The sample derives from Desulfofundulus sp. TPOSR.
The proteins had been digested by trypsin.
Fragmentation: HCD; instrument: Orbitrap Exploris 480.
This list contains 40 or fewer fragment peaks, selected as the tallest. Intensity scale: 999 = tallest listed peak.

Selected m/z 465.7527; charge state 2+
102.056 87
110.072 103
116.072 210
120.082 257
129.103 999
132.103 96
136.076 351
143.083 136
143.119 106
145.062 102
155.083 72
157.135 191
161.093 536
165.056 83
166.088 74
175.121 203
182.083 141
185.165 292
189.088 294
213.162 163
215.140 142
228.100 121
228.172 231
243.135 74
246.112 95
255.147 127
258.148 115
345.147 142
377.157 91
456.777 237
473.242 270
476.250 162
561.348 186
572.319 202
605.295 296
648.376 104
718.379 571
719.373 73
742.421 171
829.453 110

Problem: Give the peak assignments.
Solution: {"y_1": 182.083, "y_2": 345.147, "y_3": 473.242, "y_4": 572.319, "y_6": 742.421, "y_7": 829.453, "b_2": 189.088, "b_3": 246.112, "b_3-H2O": 228.100, "a_2": 161.093, "int(SGL)": 258.148, "immonium Y": 136.076}

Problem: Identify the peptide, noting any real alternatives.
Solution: TSGLVKYY (99%)